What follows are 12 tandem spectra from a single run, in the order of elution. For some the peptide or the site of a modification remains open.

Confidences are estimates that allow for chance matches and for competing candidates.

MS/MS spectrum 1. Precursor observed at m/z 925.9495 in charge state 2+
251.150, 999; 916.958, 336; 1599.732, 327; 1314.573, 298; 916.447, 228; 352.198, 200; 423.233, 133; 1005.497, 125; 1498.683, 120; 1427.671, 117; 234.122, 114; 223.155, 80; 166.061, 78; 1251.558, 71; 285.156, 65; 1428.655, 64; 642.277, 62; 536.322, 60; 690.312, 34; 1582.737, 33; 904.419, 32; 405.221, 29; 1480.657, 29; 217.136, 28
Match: LHTAISDLEVENHDEK with an M+1 precursor
Estimated confidence: strong
Organism: Pseudomonas putida
Fragment assignments: 223.16: a2, 251.15: b2, 352.20: b3, 405.22: b4-H2O, 423.23: b4, 536.32: b5, 642.28: y5, 916.45: precursor-H2O²⁺, 1314.57: y11, 1427.67: y12, 1498.68: y13, 1582.74: y14-NH3, 1599.73: y14

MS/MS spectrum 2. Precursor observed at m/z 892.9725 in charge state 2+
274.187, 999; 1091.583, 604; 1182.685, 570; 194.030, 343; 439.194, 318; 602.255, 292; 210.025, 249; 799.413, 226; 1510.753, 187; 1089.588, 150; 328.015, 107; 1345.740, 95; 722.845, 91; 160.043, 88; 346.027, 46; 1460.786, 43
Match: VSHDYPDKQVLLDVR with an M+1 precursor
Estimated confidence: strong
Organism: Pseudomonas putida
Fragment assignments: 274.19: y2, 439.19: b4, 602.26: b5, 799.41: y13²⁺, 1182.69: y10, 1345.74: y11, 1460.79: y12, 1510.75: b13

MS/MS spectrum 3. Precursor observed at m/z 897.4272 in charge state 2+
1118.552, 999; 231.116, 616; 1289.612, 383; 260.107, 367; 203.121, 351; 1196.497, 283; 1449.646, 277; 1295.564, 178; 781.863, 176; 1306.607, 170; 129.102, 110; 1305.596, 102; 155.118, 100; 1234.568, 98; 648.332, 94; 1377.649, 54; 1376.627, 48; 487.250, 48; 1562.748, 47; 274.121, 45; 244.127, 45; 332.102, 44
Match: VMLC[Carbamidomethyl]GNPEMIDETRK with an M+1 precursor
Estimated confidence: strong
Organism: Pseudomonas putida
Fragment assignments: 129.10: y1-H2O, 203.12: a2, 231.12: b2, 274.12: int(LC[Carbamidomethyl]), 332.10: int(C[Carbamidomethyl]GN), 648.33: y5, 781.86: y13²⁺, 1118.55: y9, 1289.61: y11, 1449.65: y12

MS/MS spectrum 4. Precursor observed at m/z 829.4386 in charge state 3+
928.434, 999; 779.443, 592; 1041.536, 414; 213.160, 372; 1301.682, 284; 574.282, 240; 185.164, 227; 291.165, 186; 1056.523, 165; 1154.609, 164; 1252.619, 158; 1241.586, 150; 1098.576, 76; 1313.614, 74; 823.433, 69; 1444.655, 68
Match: ARAELGLGASDLFKKPEQPADSGK with an M+1 precursor
Estimated confidence: strong
Organism: Pseudomonas putida
Fragment assignments: 291.17: y3, 574.28: y6, 779.44: b15²⁺, 823.43: precursor-NH3³⁺, 928.43: y9, 1041.54: b11, 1056.52: y10, 1154.61: b12, 1301.68: b13

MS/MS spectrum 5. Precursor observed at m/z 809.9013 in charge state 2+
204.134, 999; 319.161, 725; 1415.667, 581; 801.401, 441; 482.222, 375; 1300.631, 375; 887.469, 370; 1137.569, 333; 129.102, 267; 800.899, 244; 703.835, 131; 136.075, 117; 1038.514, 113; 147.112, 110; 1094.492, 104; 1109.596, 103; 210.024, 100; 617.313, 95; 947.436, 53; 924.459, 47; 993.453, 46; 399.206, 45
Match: NQRPELWNVYN[Deamidated]GK
Estimated confidence: very strong
Precursor error: -1.2 ppm | Organism: Pseudomonas putida
Fragment assignments: 129.10: y1-H2O, 136.08: imm(Y), 147.11: y1, 204.13: y2, 319.16: y3, 399.21: b3, 482.22: y4, 800.90: precursor-H2O²⁺, 801.40: precursor-NH3²⁺, 924.46: b7, 1038.51: b8, 1137.57: b9, 1300.63: b10, 1415.67: b11

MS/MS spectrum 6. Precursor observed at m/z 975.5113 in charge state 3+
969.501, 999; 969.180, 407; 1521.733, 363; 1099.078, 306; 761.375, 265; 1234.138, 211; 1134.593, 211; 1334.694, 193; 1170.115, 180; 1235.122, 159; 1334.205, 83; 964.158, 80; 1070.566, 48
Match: QQTVQAAGPSHNIGAGFLGTGTTLADVRR with an M+1 precursor
Estimated confidence: weak
Fragment assignments: 969.18: precursor-H2O³⁺, 969.50: precursor-NH3³⁺, 1070.57: y21²⁺, 1099.08: y22²⁺, 1134.59: y23²⁺, 1170.12: y24²⁺, 1234.14: y25²⁺, 1334.21: y27²⁺

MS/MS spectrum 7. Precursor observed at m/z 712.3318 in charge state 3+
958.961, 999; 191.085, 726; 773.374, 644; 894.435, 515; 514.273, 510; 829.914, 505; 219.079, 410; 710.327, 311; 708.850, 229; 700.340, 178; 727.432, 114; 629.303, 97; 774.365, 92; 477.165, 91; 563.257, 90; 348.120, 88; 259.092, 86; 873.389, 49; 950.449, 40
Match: SMEEIEQFRADVAN[Deamidated]GANPR
Estimated confidence: strong
Precursor error: -0.6 ppm | Organism: Pseudomonas putida
Fragment assignments: 191.09: a2, 219.08: b2, 259.09: int(EE), 348.12: b3, 477.17: b4, 514.27: y5, 629.30: y6, 700.34: y7, 708.85: y13²⁺, 773.37: y14²⁺, 829.91: y15²⁺, 894.44: y16²⁺, 950.45: y17-NH3²⁺, 958.96: y17²⁺

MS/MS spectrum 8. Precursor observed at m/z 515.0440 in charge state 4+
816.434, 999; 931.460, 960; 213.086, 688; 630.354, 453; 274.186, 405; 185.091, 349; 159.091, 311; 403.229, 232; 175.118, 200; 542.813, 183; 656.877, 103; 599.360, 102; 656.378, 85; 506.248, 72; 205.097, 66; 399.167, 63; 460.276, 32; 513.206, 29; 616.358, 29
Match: RVDVPYRVVINEGVELAK with an M+1 precursor
Estimated confidence: moderate
Fragment assignments: 460.28: y4, 542.81: b9²⁺, 599.36: b10²⁺, 616.36: y6, 656.38: b11²⁺, 656.88: b11²⁺ isotope

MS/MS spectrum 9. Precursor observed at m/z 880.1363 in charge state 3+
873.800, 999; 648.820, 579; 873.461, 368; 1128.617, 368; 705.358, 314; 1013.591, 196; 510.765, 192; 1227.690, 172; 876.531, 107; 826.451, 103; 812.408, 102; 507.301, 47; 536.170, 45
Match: QREIVAEHGFELVDHNLVLYVR with an M+2 precursor
Estimated confidence: strong
Organism: Pseudomonas putida
Fragment assignments: 507.30: y8²⁺, 510.77: b9²⁺, 648.82: b11²⁺, 705.36: b12²⁺, 812.41: b14²⁺, 826.45: b7, 873.46: precursor-H2O³⁺, 873.80: precursor-NH3³⁺, 876.53: y7, 1013.59: y8, 1128.62: y9, 1227.69: y10

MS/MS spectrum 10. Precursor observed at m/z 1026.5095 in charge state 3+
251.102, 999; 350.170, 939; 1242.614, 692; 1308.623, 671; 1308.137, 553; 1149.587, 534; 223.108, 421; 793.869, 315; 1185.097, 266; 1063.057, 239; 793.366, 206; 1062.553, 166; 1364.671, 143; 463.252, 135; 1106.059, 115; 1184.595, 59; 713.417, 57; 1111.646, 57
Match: SYVLMDASSGNVLVENN[Deamidated]GDERLPPASLTK
Estimated confidence: weak
Next best: SYVLMDASSGN[Deamidated]VLVENNGDERLPPASLTK [very weak]; SYVLMDASSGNVLVEN[Deamidated]NGDERLPPASLTK [very weak]
Organism: Pseudomonas putida
Fragment assignments, assuming the first: 223.11: a2, 251.10: b2, 350.17: b3, 463.25: b4, 713.42: y7, 1062.55: y20²⁺, 1063.06: y20²⁺ isotope, 1106.06: y21²⁺, 1111.65: y10, 1149.59: y22²⁺, 1185.10: y23²⁺, 1242.61: y24²⁺, 1308.14: y25²⁺, 1364.67: y26²⁺

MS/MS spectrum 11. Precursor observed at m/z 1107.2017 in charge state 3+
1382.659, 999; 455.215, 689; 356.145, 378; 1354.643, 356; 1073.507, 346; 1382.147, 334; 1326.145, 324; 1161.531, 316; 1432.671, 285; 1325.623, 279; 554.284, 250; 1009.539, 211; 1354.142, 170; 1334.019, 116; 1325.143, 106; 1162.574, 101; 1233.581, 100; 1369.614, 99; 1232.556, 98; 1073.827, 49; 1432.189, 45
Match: VPEEVGGPGANYVFLSSMIHAHADDLFQGMK with an M+3 precursor
Estimated confidence: weak
Next best: VPEEVGGPGAN[Deamidated]YVFLSSMIHAHADDLFQGMK with an M+2 precursor [very weak]
Fragment assignments, assuming the first: 356.15: int(PEE), 455.22: b4, 554.28: b5, 1161.53: y10, 1232.56: y11, 1325.14: y24²⁺, 1354.14: b26²⁺, 1354.64: b26²⁺ isotope, 1369.61: y12, 1382.15: y26²⁺, 1382.66: y26²⁺ isotope

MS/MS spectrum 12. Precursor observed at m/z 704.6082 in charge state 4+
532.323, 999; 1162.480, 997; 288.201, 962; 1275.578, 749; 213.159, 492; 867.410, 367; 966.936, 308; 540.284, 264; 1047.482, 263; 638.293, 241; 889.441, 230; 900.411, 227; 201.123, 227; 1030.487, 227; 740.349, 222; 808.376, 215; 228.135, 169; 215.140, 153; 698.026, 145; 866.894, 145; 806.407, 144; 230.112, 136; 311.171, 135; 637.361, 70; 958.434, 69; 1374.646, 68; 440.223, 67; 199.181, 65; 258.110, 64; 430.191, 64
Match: VLAGSLIGGIAETQEVLDFC[Carbamidomethyl]AEHDIR with an M+2 precursor
Estimated confidence: strong
Organism: Pseudomonas putida
Fragment assignments: 201.12: int(SL), 213.16: b2, 228.14: int(IGG), 230.11: int(TQ), 258.11: int(QE), 288.20: y2, 430.19: int(AETQ), 540.28: y4, 638.29: y10²⁺, 866.89: y14²⁺, 900.41: y7, 958.43: y16-NH3²⁺, 966.94: y16²⁺, 1047.48: y8, 1162.48: y9, 1275.58: y10, 1374.65: y11

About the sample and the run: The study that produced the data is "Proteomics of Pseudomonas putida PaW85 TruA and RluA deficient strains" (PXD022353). Sample source (organism): Pseudomonas putida KT2440. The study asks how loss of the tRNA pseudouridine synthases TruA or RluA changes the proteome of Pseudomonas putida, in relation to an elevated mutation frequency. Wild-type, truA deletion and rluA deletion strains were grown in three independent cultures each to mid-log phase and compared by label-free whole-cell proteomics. Sample details: strain: PaW85 (KT2440 isogenic); material: whole cells; genotype: rluA deletion; medium: M9 glucose + casamino acids; time: mid-log phase. The proteins were cleaved with trypsin. Instrument for these spectra: LTQ Orbitrap XL.